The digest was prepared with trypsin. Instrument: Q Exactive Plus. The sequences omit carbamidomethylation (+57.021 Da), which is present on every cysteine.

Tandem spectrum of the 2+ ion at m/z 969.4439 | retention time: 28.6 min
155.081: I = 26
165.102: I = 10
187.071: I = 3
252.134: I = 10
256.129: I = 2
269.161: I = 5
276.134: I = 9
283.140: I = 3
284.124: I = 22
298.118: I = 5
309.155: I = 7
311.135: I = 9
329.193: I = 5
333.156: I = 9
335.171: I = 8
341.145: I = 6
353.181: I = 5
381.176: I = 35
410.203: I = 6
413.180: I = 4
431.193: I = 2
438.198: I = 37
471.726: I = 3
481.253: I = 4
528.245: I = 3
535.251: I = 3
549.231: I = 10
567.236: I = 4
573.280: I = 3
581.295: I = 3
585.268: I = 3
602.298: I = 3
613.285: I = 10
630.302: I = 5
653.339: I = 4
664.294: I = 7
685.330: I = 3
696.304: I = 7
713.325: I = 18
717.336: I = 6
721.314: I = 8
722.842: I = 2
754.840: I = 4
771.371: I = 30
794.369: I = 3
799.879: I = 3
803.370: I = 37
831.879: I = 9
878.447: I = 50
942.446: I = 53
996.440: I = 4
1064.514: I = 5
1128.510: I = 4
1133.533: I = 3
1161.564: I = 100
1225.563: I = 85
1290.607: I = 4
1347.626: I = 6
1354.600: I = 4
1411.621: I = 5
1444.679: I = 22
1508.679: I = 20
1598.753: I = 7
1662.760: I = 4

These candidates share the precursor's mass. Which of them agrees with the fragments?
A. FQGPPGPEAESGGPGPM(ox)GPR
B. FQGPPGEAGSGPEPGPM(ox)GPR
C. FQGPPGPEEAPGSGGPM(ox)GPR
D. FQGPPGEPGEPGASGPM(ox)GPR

D (FQGPPGEPGEPGASGPM(ox)GPR). Match counts for b and y ions: 13 for A, 15 for B, 13 for C and 20 for D.

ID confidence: very likely, 90%
Lower-ranked matches: FQGPPGEPGEPGASGP(ox)MGPR (long shot, 10%)
Peak labels (top candidate): 252.134: internal-GPP | 276.134: b2 | 283.140: internal-QGP | 284.124: internal-PGE | 309.155: internal-GPPG | 329.193: y3 | 333.156: b3 | 341.145: internal-GEPG | 381.176: internal-PPGE | 413.180: b4-NH3 | 438.198: internal-PGEPG | 471.726: y10++ | 535.251: internal-PPGEPG | 567.236: internal-PGEPGE | 573.280: y5 | 613.285: y13++ | 630.302: y6 | 653.339: y7-CH4SO | 685.330: a7 | 696.304: b7-NH3 | 713.325: b7 | 717.336: y7 | 722.842: y16-CH4SO++ | 754.840: y16++ | 771.371: y17-CH4SO++ | 794.369: y17-H2O++ | 799.879: y18-CH4SO++ | 803.370: y17++ | 831.879: y18++ | 878.447: y10-CH4SO | 942.446: y10 | 996.440: b10 | 1064.514: y12-CH4SO | 1128.510: y12 | 1161.564: y13-CH4SO | 1225.563: y13 | 1290.607: y14-CH4SO | 1347.626: y15-CH4SO | 1354.600: y14 | 1411.621: y15 | 1444.679: y16-CH4SO | 1508.679: y16 | 1598.753: y18-CH4SO | 1662.760: y18